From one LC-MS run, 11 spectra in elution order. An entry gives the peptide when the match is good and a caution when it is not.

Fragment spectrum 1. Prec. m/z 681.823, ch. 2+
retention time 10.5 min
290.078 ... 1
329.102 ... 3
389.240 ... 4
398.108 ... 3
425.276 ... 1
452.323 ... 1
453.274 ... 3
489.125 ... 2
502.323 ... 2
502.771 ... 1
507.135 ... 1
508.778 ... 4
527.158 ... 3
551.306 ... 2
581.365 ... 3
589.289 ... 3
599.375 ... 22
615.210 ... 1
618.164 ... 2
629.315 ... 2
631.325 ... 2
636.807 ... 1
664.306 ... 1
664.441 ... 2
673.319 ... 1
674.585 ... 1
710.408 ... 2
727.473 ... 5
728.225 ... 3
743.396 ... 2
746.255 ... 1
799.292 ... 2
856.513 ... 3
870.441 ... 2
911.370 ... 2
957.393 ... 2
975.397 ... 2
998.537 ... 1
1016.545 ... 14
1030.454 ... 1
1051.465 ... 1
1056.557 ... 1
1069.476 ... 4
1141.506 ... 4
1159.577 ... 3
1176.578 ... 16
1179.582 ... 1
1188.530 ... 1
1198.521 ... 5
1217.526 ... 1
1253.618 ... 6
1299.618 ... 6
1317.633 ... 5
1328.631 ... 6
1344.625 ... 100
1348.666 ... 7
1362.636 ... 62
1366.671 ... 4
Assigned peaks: 389.24 y3 +LEK, 502.32 y4 +L, 599.38 y5 +P, 727.47 y6 +K, 856.51 y7 +E, 1016.55 y8 +C[Carbamidomethyl], 508.78 y8²⁺, 1176.58 y9 +C[Carbamidomethyl], 507.14 b3 +[Carbamidomethyl]-EC[Carbamidomethyl]C[Carbamidomethyl], 581.37 y5-H2O, 998.54 y8-H2O, 489.13 b3-H2O, 618.16 b4-H2O, 746.26 b5-H2O, 957.39 b7-NH3, 1069.48 b8-H2O, 1198.52 b9-H2O, 673.32 precursor-NH3²⁺, 1362.64 precursor, 452.32 int. KPLL, 453.27 int. PLLE
Proposed peptide: [Carbamidomethyl]-EC[Carbamidomethyl]C[Carbamidomethyl]EKPLLEK
Conf.: 0.60
Competing matches: E[Carbamidomethyl]C[Carbamidomethyl]C[Carbamidomethyl]EKPLLEK (0.30)
Same sequence; the site is what is uncertain.

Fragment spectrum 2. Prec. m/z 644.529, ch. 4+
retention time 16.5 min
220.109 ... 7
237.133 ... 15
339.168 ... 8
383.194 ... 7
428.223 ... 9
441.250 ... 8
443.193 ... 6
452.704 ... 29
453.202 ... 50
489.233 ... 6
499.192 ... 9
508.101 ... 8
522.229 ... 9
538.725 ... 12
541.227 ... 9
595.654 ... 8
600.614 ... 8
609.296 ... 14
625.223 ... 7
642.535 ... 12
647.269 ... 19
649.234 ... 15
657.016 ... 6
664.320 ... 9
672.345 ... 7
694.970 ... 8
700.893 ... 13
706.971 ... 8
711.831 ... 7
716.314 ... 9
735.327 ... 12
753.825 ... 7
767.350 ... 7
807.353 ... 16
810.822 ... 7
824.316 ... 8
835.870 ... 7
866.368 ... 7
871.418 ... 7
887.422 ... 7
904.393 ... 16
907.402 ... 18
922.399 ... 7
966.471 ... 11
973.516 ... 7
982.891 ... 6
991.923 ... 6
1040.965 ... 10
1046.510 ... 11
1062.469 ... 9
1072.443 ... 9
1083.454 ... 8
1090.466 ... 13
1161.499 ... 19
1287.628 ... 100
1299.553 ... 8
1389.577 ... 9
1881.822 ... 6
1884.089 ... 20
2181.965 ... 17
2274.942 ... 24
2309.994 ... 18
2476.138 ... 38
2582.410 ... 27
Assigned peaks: 807.35 y6, 904.39 y7 +P, 452.70 y7²⁺, 1090.47 y9 +AD, 1161.50 y10 +A, 1072.44 y9-H2O
Proposed peptide: [Carbamidomethyl]-TYETTLEKC[Carbamidomethyl]C[Carbamidomethyl]AAADPHEC[Carbamidomethyl]YAK
Conf.: 0.15
Competing matches: TYETTLEK[Carbamidomethyl]C[Carbamidomethyl]C[Carbamidomethyl]AAADPHEC[Carbamidomethyl]YAK (0.15); TYETTLE[Carbamidomethyl]KC[Carbamidomethyl]C[Carbamidomethyl]AAADPHEC[Carbamidomethyl]YAK (0.05)
Same sequence; the site is what is uncertain.

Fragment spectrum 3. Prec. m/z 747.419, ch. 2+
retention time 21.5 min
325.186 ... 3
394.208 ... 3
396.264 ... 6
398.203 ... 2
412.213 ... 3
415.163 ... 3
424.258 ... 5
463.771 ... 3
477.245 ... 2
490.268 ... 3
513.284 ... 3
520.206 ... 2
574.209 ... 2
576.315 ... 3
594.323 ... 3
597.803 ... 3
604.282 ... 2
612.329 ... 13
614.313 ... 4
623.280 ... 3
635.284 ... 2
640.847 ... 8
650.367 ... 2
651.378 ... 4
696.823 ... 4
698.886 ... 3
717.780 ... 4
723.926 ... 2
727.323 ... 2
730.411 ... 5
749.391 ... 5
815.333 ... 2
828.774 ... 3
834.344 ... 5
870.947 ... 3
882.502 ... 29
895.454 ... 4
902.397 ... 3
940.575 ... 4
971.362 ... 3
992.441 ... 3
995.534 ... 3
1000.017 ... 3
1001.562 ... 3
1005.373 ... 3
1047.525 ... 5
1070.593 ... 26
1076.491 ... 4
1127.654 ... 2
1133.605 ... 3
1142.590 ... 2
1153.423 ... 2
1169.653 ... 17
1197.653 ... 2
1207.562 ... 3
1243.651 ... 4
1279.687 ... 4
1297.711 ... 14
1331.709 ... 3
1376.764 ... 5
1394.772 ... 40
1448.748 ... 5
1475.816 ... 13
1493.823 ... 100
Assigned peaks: 490.27 y4, 1001.56 y9, 1070.59 y10 +S[Dehydrated], 1169.65 y11 +V, 1297.71 y12 +Q, 1394.77 y13 +P, 325.19 b3 +VPQ, 424.26 b4 +V, 594.32 b6 +S[Dehydrated]T, 1133.61 b11, 882.50 y8-H2O, 1279.69 y12-H2O, 640.85 y12-NH3²⁺, 1376.76 y13-H2O, 576.32 b6-H2O, 1493.82 precursor, 394.21 int. PQVS[Dehydrated], 398.20 int. QVS[Dehydrated]T
Proposed peptide: VPQVS[Dehydrated]TPTLVEVSR
Conf.: 0.50
Competing matches: VPQVSTPT[Dehydrated]LVEVSR (0.25)
Same sequence; the site is what is uncertain.

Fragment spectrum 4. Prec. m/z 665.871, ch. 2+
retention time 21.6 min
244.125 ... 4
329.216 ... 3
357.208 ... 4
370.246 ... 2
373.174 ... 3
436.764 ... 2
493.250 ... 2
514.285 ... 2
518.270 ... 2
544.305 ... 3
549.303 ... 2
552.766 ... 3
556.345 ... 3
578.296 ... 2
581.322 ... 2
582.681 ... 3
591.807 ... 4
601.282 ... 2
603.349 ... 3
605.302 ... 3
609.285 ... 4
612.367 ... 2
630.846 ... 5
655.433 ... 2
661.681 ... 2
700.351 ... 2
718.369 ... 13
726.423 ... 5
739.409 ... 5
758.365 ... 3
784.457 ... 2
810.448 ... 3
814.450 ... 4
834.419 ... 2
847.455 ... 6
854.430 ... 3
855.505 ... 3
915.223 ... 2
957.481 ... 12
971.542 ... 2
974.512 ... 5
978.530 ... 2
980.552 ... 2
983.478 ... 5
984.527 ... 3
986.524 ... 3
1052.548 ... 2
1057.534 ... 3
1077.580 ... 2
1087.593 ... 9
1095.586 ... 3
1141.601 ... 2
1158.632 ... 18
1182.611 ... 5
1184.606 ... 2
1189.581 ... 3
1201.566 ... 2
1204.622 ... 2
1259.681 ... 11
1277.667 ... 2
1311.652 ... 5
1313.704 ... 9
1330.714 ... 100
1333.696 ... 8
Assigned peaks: 718.37 y6, 974.51 y8 +QK, 1087.59 y9 +L, 544.31 y9²⁺, 1158.63 y10 +A, 1259.68 y11 +T, 244.13 b3 +ATA, 357.21 b4 +L, 855.51 b8, 984.53 b9 +E, 1184.61 b11 +AE, 700.35 y6-H2O, 957.48 y8-NH3, 1141.60 y10-NH3, 329.22 a4, 1330.71 precursor, 370.25 int. LQK
Proposed peptide: ATALQKLEEAEK
Conf.: 0.90
Formula: C57H99N15O21
Calculated mass: 1329.7140 Da
Bond coverage: 8 of 11
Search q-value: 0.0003

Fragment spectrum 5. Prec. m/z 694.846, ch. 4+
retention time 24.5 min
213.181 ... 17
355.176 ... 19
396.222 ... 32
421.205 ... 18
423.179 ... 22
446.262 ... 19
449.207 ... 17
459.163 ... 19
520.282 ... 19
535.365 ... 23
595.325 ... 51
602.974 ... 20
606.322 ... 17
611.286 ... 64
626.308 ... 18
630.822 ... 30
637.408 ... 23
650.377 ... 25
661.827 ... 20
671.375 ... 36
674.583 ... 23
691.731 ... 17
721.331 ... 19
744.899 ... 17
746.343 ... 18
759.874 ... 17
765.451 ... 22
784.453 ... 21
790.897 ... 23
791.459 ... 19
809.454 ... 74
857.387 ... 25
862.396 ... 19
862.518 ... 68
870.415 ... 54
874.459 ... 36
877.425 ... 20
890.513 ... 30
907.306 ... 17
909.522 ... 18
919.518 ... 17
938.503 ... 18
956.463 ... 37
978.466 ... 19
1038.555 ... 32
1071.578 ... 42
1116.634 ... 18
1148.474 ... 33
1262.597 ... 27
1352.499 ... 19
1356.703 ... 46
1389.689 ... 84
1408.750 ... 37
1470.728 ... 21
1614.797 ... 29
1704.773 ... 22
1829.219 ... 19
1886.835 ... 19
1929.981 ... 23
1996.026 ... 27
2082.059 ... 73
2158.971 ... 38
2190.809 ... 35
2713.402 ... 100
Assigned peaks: 535.37 y4, 765.45 y6 +ET, 630.82 y10²⁺, 870.42 y14²⁺, 1886.84 y15 +M[Oxidation], 791.46 b7, 396.22 b7²⁺, 890.51 b8 +V, 877.43 b22³⁺, 1389.69 y11-H2O, 862.52 a8
Proposed peptide: LVRPE[Dehydrated]VDVM[Oxidation]C[Carbamidomethyl]TAFHDNEETFLKK
Conf.: 0.15
Competing matches: LVRPEVD[Dehydrated]VM[Oxidation]C[Carbamidomethyl]TAFHDNEETFLKK (0.15)
Same sequence; the site is what is uncertain.

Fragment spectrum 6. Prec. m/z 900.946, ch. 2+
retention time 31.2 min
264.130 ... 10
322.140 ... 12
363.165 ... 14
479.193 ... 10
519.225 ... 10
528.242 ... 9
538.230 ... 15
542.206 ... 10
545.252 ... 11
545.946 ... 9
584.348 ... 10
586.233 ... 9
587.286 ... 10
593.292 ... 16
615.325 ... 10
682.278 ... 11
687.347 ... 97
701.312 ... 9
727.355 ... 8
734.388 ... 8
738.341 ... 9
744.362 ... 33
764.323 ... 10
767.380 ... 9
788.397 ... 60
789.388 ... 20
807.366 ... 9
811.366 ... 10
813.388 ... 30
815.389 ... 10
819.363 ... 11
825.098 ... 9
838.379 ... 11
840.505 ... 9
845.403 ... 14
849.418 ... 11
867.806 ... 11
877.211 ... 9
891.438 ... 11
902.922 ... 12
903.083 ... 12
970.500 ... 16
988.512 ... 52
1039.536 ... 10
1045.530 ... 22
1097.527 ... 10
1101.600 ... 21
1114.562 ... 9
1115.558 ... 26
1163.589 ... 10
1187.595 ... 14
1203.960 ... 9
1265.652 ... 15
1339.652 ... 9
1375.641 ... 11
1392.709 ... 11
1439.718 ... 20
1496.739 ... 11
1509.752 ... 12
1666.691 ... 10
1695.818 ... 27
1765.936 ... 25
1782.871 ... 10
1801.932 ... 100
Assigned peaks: 687.35 y5, 788.40 y6 +T, 988.51 y8 +SL, 1101.60 y9 +L, 1509.75 y13, 363.17 b3 +[Carbamidomethyl]-YAA, 813.39 b7, 1114.56 b10 +SLT, 970.50 y8-H2O, 519.23 b5-H2O, 682.28 b6-H2O, 264.13 a2
Proposed peptide: [Carbamidomethyl]-YAASSYLSLTPEQWK
Conf.: 0.40

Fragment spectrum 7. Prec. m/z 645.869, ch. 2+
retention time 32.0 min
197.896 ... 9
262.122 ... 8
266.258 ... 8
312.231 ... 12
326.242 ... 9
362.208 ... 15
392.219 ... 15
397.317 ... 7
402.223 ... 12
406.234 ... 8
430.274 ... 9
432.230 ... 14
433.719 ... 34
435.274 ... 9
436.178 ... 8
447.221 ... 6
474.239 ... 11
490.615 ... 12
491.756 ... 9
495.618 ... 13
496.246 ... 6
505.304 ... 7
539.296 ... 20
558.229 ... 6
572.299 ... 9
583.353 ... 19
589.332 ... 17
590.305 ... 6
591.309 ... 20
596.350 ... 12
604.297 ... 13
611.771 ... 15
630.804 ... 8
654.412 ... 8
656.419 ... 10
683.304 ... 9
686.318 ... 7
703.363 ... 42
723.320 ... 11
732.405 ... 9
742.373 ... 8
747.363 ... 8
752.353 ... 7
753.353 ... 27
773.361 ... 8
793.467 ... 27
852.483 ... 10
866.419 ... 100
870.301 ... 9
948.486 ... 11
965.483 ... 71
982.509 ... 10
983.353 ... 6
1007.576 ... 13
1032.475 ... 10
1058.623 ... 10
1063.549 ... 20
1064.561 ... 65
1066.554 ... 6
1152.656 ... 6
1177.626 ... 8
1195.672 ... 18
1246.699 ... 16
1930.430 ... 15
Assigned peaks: 753.35 y7, 866.42 y8 +I, 433.72 y8²⁺, 965.48 y9 +V, 1064.56 y10 +V, 1177.63 y11 +L, 589.33 y11²⁺, 326.24 b3 +ILV, 948.49 y9-NH3, 474.24 y9-H2O²⁺, 793.47 b8-H2O
Proposed peptide: ILVVITDGEKFG
Conf.: 0.60

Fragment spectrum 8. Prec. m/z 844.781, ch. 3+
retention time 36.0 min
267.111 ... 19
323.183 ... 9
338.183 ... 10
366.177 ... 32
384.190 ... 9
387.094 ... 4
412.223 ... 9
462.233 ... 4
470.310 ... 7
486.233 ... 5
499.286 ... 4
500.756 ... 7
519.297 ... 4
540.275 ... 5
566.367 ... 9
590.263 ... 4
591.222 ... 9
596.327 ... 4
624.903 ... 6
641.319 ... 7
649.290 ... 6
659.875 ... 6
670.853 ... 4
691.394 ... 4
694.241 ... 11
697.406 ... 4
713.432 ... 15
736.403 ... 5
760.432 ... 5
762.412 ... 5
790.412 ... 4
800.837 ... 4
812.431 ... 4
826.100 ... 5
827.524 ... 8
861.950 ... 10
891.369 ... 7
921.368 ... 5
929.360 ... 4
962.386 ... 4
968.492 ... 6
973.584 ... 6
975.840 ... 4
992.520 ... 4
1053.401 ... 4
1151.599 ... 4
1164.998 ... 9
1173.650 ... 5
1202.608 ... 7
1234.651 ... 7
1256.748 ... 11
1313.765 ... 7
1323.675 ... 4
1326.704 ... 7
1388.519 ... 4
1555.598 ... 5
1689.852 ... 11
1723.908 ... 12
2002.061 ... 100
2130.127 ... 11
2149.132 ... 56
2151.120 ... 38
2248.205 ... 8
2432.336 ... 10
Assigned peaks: 519.30 y4, 760.43 y7 +ALG, 1234.65 y13, 2002.06 y21, 2149.13 y22 +F, 2248.21 y23 +V, 384.19 b4, 812.43 b8, 992.52 y21-H2O²⁺, 267.11 b3-H2O, 366.18 b4-H2O, 641.32 b13-NH3²⁺
Proposed peptide: [Carbamyl]-GPSVFPLAPSSKSTSGGTAALGC[Carbamidomethyl]LVK
Conf.: 0.40

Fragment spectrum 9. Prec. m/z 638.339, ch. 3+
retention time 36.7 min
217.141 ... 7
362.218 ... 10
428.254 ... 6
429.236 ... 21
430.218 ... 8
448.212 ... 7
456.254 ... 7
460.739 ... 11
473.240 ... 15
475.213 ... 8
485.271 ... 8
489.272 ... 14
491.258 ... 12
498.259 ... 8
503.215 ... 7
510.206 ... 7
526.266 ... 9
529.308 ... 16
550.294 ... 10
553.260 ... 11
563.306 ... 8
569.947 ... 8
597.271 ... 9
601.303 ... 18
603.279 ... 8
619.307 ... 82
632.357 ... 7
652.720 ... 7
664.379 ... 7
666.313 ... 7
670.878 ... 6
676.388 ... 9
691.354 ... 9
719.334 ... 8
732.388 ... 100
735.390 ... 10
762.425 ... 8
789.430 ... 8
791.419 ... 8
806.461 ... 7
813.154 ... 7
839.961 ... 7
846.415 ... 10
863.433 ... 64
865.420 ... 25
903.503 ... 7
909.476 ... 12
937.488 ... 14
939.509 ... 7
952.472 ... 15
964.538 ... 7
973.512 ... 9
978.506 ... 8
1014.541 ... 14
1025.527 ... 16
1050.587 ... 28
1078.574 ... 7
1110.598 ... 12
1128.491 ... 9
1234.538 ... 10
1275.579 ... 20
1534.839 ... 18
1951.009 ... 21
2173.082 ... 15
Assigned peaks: 619.31 y5, 732.39 y6 +I, 863.43 y7 +M, 691.35 b5, 937.49 b7 +VF, 1050.59 b8 +L, 473.24 y4-NH3, 601.30 y5-H2O, 846.42 y7-NH3, 789.43 y13-NH3²⁺, 460.74 b7-NH3²⁺, 735.39 int. PFVFLM
Proposed peptide: [Carbamidomethyl]-FNKPFVFLMIEQNTK
Conf.: 0.25
Competing matches: FNK[Carbamidomethyl]PFVFLMIEQNTK (0.15)
Same sequence; the site is what is uncertain.

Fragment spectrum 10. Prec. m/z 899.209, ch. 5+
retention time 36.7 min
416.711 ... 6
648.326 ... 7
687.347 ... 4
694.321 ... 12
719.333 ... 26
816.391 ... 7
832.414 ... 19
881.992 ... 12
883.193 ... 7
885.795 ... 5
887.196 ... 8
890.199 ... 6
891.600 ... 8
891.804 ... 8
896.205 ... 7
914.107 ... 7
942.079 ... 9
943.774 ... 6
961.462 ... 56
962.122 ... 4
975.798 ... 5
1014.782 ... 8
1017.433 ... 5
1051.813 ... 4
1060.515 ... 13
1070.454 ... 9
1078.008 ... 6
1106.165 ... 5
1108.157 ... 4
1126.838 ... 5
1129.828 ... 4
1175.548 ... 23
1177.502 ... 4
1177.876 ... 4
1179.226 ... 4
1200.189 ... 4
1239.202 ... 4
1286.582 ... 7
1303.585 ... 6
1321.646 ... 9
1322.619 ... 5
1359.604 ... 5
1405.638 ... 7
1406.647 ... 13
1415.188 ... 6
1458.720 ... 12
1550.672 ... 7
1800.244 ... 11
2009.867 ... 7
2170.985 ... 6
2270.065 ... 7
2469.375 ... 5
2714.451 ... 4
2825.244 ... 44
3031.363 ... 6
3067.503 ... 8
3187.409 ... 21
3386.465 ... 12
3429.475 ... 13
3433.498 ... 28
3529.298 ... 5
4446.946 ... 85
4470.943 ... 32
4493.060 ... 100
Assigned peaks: no ion series assigned
Proposed peptide: unassigned

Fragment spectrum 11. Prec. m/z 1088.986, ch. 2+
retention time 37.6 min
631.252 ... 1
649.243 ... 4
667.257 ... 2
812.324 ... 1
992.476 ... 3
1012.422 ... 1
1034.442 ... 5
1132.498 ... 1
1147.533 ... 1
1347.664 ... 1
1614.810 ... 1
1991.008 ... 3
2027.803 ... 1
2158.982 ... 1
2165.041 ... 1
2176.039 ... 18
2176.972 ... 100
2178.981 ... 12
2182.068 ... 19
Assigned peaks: 1034.44 y8, 1147.53 y9 +L, 1347.66 y11 +SL, 667.26 b5, 649.24 b5-H2O, 1012.42 b8-H2O
Proposed peptide: C[Pyro-carbamidomethyl]QFFTYSLLPEDC[Carbamidomethyl]KEEK
Conf.: 0.35

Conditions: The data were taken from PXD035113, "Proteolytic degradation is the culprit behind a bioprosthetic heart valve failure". The sample originates from Homo sapiens. The study asks which factors drive structural valve deterioration of bioprosthetic heart valves fixed with ethylene glycol diglycidyl ether (EGDE) instead of glutaraldehyde. Proteomes of EGDE-treated bioprosthetic valves explanted because of structural valve deterioration were compared with native aortic valves excised for calcific aortic valve disease. The proteins were cleaved with trypsin. What were the spectra measured on? maXis.